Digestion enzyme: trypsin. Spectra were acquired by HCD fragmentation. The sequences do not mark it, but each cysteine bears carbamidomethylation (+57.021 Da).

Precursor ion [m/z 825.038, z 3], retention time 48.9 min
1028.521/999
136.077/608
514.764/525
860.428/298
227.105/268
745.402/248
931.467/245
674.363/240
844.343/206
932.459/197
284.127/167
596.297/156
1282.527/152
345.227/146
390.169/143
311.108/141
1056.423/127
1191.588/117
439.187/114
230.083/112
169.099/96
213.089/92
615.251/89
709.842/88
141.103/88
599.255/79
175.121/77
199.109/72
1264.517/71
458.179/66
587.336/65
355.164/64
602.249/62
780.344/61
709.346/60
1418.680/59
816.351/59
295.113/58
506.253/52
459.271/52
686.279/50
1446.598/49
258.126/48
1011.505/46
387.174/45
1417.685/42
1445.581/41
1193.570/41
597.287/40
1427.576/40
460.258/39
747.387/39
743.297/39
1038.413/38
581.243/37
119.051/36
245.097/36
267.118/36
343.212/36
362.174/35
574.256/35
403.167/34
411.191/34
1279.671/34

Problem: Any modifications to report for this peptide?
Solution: Yes, list oxidation on M2.

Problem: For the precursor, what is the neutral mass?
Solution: Taking the proton mass 1.00728 off the m/z and then multiplying by 3 gives 2472.092 Da.

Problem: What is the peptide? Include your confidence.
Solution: YM[Oxidation]FPMGTPDPEYPADASQNGIR, probability 0.95

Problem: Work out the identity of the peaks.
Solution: y1 175.121, y3 345.227, y4 459.271, y5 587.336, y6 674.363, y7 745.402, y8 860.428, y9 931.467, y10 1028.521, y10^2 514.764, y11 1191.588, y11^2 596.297, y13 1417.685, y13^2 709.346, b2 311.108, b3 458.179, b5 686.279, b6 743.297, b7 844.343, b9 1056.423, b11 1282.527, b12 1445.581, y10-17^2 506.253, b7-64 780.344, b9-18 1038.413, b11-18 1264.517, b12-18 1427.576, a7 816.351, internal PA-28 141.103, internal PA 169.099, internal TP 199.109, internal PD 213.089, internal PE 227.105, internal M[Oxidation]F-28 267.118, internal PAD 284.127, internal M[Oxidation]F 295.113, internal PADA 355.164, internal PMGT 387.174, internal PEY 390.169, internal TPDP 411.191, internal PDPE 439.187, internal PMGTPD 599.255, internal PDPEY 602.249, immonium Y 136.077, y13^2 13C 709.842, y13 13C 1418.680

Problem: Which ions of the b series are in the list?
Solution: b2, b3, b5, b6, b7, b9, b11 and b12.

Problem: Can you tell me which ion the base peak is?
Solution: Ion: y10. m/z: 1028.521. Corresponds to the last 10 residues (PADASQNGIR), charge 1+.

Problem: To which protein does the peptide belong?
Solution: Intestinal-type alkaline phosphatase (ALPI, P09923), residues 225 to 246.